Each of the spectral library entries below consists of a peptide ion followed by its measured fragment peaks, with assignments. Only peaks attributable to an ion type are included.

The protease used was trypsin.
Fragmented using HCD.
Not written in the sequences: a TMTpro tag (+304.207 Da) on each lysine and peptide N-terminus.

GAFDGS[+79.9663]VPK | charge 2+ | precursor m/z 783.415
305.213 8 intact tag
362.234 4 b1
405.277 3 a2
433.272 15 b2
451.319 12 y1
548.371 48 y2
580.340 3 b3
647.439 5 y3
695.366 17 b4
734.424 100 parent-H3PO4^2+
752.387 4 b5
773.481 13 y5-H3PO4
821.409 15 b6-H3PO4
888.509 3 y6-H3PO4
920.477 22 b7-H3PO4
1035.571 3 y7-H3PO4
Match confidence: 99%